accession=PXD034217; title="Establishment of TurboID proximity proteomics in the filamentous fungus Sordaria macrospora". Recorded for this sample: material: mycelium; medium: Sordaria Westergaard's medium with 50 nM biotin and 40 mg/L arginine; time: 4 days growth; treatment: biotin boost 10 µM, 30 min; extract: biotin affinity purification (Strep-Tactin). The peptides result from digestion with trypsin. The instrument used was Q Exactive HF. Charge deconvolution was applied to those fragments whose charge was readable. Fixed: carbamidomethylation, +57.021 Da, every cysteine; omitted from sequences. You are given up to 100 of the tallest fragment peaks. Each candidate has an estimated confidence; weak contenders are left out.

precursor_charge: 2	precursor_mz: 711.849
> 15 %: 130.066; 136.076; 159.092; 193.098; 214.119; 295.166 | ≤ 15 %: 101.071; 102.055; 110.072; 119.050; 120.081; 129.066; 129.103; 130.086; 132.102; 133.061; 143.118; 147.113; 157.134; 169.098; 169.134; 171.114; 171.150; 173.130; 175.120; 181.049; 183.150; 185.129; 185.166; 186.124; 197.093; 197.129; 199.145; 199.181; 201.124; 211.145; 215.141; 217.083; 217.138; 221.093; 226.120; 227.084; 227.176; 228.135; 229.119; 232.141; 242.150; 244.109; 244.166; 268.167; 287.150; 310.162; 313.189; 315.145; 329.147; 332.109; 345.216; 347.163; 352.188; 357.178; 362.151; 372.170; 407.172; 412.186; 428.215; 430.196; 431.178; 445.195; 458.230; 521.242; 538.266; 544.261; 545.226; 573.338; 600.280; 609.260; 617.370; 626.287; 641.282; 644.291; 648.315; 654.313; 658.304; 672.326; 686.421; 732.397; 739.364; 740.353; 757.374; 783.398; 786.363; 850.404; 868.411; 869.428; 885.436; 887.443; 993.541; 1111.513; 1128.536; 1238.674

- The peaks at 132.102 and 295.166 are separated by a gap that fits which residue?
  Difference 163.064, in line with tyrosine (Y) (residue mass 163.063).

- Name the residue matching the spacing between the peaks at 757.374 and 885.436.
  The match is glutamine (Q): gap 128.062, residue mass 128.059.

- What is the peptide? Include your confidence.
  VNVDTDLQWGYL (prob. 0.99)

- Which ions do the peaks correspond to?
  {"132.102": "y1", "295.166": "y2", "352.188": "y3", "538.266": "y4", "214.119": "b2", "313.189": "b3", "428.215": "b4", "644.291": "b6", "757.374": "b7", "885.436": "b8", "1128.536": "b10", "197.093": "b2-NH3", "739.364": "b7-H2O", "740.353": "b7-NH3", "868.411": "b8-NH3", "1111.513": "b10-NH3", "186.124": "a2", "193.098": "internal GY-CO", "201.124": "internal DL-CO", "217.083": "internal DT", "221.093": "internal GY", "229.119": "internal DL", "242.150": "internal LQ", "244.109": "internal WG", "287.150": "internal QW-CO", "315.145": "internal QW", "329.147": "internal NVD", "332.109": "internal DTD", "357.178": "internal DLQ", "372.170": "internal QWG", "407.172": "internal WGY", "430.196": "internal NVDT", "431.178": "internal VDTD", "445.195": "internal DTDL", "101.071": "immonium Q", "136.076": "immonium Y", "159.092": "immonium W"}

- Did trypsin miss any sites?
  Missed cleavages: none.

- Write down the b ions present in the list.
  b2, b3, b4, b6, b7, b8 and b10.